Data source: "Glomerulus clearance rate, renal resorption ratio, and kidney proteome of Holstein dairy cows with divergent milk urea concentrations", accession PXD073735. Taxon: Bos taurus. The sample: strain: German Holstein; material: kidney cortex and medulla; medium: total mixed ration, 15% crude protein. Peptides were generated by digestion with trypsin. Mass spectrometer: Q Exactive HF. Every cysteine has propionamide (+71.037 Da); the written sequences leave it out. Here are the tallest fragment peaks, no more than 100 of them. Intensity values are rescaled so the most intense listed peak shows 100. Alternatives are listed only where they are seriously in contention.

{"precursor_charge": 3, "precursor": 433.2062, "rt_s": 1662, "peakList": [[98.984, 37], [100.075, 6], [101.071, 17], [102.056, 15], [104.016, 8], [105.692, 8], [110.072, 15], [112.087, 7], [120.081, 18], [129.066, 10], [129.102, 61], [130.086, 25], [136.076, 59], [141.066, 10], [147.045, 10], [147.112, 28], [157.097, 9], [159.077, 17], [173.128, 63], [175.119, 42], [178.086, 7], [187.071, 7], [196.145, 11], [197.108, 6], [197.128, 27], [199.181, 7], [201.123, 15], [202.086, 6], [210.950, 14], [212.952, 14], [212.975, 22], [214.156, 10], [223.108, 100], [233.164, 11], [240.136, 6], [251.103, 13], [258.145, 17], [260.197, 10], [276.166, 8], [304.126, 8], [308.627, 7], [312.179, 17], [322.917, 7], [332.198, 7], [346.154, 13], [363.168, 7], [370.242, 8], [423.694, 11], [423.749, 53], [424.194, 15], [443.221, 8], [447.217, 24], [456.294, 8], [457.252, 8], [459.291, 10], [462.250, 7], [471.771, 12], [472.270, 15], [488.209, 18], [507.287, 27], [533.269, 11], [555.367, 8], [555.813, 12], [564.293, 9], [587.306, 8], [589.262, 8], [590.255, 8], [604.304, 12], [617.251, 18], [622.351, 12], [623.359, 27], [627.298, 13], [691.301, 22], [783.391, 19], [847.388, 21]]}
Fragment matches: H immonium (110.072), R-17 immonium (112.087), Y immonium (136.076), y1 (175.119), a2 (223.108), int. TVG-18 (240.136), b2 (251.103), int. TVG (258.145), y2 (312.179), y5^2 (346.154), y7^2 (424.194), y3 (443.221), y4 (590.255), y5-64 (627.298), y5 (691.301), y7-64 (783.391), y7 (847.388)
Putative IDs:
1. SYTVGVTM(ox)MHR - 90%
2. SYTVGVTMM(ox)HR - 5%
PTMs: oxidation on M8; Chemical formula: C54H88N16O17S2; Error: +1.0 ppm; Backbone bonds with an ion: 7 of 10; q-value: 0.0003; From protein: Serpin H1 (SERPINH1, Q2KJH6); Location: 229-239; Precursor neutral mass: 1296.597 Da